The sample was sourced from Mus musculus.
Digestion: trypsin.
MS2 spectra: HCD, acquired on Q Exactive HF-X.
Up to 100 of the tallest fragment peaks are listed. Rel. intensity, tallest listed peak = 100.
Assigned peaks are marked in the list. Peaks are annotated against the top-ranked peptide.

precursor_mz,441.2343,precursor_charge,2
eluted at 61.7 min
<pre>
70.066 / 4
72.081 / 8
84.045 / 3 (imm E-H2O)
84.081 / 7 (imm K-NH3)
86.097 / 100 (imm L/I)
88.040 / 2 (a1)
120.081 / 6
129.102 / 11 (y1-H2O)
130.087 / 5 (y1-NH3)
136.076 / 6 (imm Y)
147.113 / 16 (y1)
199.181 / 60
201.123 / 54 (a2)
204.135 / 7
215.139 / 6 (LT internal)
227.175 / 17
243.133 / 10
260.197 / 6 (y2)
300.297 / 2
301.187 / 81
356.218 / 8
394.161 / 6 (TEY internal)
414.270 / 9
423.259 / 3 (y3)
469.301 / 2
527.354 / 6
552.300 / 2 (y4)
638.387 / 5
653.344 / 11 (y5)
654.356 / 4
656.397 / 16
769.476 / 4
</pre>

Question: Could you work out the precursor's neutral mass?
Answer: It comes to 880.454 Da, via (m/z − 1.00728) × 2.

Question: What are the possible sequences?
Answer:
1. DLTEYLK - 85%
2. anything else - 15%
Probable second peptide in the scan: LLELLPGK (2+), giving y2 (204.135) | b2 (227.175) | y3 (301.187) | b3 (356.218) | y4 (414.270) | b4 (469.301) | y5 (527.354) | y6 (656.397) | y7 (769.476)